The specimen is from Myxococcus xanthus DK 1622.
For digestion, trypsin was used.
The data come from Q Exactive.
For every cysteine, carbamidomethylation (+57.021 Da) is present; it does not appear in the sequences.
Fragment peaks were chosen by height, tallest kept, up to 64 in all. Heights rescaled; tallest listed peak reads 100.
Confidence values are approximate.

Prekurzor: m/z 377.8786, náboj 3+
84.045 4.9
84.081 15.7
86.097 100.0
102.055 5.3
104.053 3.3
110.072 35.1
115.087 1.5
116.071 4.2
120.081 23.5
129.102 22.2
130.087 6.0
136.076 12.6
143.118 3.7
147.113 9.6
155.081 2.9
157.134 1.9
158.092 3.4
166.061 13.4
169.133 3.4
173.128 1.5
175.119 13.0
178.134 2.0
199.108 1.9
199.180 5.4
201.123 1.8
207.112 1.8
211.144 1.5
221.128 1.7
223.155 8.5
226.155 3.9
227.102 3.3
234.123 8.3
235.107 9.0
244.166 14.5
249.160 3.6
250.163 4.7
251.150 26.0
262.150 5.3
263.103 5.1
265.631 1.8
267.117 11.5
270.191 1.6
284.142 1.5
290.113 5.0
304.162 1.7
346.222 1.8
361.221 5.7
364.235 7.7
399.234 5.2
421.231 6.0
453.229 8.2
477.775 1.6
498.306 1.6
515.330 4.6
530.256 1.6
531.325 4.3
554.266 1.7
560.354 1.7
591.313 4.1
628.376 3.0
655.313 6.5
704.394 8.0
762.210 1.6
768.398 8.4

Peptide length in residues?
Length: 9 residues.

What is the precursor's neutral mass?
Using (m/z − 1.00728) × 3, the mass is 1130.614 Da.

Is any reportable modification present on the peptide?
Yes, oxidation on M7.

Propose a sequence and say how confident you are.
1) LIHLTYM[+15.9949]PK [0.99]

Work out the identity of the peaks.
immonium K-17 = 84.081; immonium L/I = 86.097; immonium M = 104.053; immonium H = 110.072; y1-18 = 129.102; y1-17 = 130.087; immonium Y = 136.076; y1 = 147.113; a2 = 199.180; internal IH-28 = 223.155; y2-18 = 226.155; y2 = 244.166; internal IH = 251.150; b3-18 = 346.222; b3 = 364.235; y7-64^2+ = 421.231; y7^2+ = 453.229; y4 = 554.266; b5-18 = 560.354; y5-64 = 591.313; y5 = 655.313; y6-64 = 704.394; y6 = 768.398

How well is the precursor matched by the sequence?
Computed m/z 377.8792, giving -1.6 ppm error.

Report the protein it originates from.
Probable cytosol aminopeptidase (pepA, Q1D2K4), residues 250 to 258.

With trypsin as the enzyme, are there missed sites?
No site was missed.